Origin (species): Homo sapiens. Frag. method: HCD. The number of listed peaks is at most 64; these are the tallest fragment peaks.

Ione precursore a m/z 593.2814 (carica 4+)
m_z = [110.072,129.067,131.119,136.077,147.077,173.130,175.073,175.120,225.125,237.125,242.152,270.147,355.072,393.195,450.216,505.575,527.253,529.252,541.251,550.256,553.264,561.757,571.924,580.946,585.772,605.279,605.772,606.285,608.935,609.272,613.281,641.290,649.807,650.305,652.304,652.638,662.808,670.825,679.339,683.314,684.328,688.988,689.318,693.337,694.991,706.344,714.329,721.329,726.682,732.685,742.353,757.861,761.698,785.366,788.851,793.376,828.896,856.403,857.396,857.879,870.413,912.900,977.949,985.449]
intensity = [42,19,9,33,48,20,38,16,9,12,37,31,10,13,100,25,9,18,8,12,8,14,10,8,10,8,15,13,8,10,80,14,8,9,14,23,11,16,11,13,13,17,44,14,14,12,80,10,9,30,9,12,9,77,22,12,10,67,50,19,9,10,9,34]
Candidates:
1. SSLQLQHHDTTHEAATYGSMR	0.99
Calculated mass: 2369.0819 Da; Mass error: +6.2 ppm; Share of listed intensity explained: 71%; Bonds covered: 17 of 20; Protein match: BTB/POZ domain-containing protein KCTD3 (KCTD3, Q9Y597); Residues: 628-648; Measured neutral mass: 2369.096 Da; Stretches of unproven order: L5-Q6, H8-D9
Labelled peaks: 175.12 = y1, 393.20 = y3, 450.22 = y4, 613.28 = y5, 714.33 = y6, 785.37 = y7, 856.40 = y8, 985.45 = y9, 561.76 = y10++, 662.81 = y12++, 788.85 = y14++, 571.92 = y15+++, 977.95 = y17++, 652.30 = y17+++, 694.99 = y18+++, 732.69 = y19+++, 761.70 = y20+++, 175.07 = b2, 693.34 = b12++, 757.86 = b13++, 505.58 = b13+++, 793.38 = b14++, 529.25 = b14+++, 828.90 = b15++, 688.99 = b19+++, 912.90 = y16-NH3++, 270.15 = b3-H2O, 684.33 = b12-H2O++, 870.41 = b16-H2O++, 147.08 = a2, 242.15 = int(LQ), 110.07 = H immonium, 136.08 = Y immonium, 652.64 = y17+++ iso1